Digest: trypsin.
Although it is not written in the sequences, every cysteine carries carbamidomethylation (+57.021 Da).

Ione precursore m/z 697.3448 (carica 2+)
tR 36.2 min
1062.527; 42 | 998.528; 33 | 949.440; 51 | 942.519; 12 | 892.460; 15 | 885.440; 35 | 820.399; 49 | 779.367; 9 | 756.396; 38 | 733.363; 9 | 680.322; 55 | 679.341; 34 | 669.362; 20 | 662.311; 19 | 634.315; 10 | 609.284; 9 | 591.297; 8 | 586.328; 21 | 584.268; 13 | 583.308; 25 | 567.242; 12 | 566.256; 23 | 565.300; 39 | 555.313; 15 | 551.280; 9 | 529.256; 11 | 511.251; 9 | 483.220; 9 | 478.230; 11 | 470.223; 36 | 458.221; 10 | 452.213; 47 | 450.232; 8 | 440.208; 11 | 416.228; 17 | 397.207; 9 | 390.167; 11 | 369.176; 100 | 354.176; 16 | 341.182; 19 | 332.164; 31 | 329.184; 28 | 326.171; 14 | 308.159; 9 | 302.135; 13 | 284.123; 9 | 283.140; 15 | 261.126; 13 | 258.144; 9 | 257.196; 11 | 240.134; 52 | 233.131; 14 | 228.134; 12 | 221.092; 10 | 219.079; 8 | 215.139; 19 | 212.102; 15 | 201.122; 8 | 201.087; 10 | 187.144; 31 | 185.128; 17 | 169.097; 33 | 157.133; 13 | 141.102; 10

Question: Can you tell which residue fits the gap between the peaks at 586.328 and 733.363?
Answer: The step is 147.035; methionine (M) with oxidation has residue mass 147.035 and matches it.

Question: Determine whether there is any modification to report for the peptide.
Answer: Affirmative: oxidation on M3 and oxidation on M7.

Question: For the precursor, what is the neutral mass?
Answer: 1392.675 Da, found by subtracting 1.00728 from the m/z and multiplying the difference by 2.

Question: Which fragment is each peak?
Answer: y9 at 949.440, y8 at 820.399, y10 at 1062.527, y8-CH4SO at 756.396, y9-CH4SO at 885.440, y10-CH4SO at 998.528, b3 at 332.164, y6 at 586.328, b2 at 185.128, y4 at 416.228, a2 at 157.133, y7 at 733.363

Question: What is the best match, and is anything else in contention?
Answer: LAM(ox)LESM(ox)GLSGPR
Match confidence: 99%

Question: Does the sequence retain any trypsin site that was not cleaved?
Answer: Zero.

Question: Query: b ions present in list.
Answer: b2 and b3.

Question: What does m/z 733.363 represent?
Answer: Ion y7 is the peak at m/z 733.363: the last 7 residues (MGLSGPR), charge 1+.